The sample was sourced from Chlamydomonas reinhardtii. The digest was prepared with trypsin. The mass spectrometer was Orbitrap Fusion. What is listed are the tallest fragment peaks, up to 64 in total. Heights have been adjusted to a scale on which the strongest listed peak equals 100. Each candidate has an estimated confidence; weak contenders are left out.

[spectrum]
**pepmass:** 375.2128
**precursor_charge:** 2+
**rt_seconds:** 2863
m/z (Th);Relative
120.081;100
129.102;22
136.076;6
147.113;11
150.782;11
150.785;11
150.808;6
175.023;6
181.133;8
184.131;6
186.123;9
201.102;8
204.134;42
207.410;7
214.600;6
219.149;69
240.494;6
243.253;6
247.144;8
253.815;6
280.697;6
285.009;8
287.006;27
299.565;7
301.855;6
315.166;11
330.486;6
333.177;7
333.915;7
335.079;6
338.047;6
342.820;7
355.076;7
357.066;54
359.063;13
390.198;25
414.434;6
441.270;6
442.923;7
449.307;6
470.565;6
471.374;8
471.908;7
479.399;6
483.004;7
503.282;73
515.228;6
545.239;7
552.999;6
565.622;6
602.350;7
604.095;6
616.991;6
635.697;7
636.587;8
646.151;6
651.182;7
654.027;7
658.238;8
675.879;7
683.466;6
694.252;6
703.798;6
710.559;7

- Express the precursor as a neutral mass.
  The calculation (m/z − 1.00728) × 2 returns 748.411 Da.

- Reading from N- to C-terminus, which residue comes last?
  Lysine, i.e. K.

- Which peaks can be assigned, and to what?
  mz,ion
147.113,y1
204.134,y2
333.177,y3
390.198,y4
503.282,y5
602.350,y6
247.144,b2
129.102,y1-H2O
186.123,y2-H2O
315.166,y3-H2O
219.149,a2
120.081,imm. F

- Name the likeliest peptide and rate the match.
  FVLGEGK (99%)

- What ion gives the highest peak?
  Assignment for m/z 120.081: imm. F, i.e. the immonium ion of phenylalanine.

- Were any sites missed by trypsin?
  The peptide contains none.

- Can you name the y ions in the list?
  y1, y2, y3, y4, y5 and y6.

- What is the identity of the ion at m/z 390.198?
  m/z 390.198 is due to y4, that is, the last 4 residues (GEGK), charge 1+.